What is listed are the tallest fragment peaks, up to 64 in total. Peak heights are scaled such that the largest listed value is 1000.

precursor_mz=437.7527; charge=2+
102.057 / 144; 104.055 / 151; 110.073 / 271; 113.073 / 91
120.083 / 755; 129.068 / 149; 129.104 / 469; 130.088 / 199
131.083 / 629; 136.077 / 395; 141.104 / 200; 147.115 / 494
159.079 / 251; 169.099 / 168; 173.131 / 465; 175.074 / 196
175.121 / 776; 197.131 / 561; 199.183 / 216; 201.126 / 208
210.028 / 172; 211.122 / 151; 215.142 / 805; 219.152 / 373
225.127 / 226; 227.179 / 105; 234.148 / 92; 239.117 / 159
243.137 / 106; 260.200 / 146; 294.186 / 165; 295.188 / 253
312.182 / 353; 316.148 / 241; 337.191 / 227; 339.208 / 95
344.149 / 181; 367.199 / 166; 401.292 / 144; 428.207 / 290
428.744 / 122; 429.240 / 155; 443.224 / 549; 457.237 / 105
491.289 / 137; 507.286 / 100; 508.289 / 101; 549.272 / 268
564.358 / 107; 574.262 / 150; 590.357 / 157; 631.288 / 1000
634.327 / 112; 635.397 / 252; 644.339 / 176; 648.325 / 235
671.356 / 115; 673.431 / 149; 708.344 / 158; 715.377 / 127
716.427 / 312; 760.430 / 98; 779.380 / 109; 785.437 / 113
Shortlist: unidentified

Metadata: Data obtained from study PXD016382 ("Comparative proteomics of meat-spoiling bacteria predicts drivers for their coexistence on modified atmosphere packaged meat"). The protein sample was treated with trypsin for digestion. Instrument = Q Exactive HF-X; fragmentation = HCD.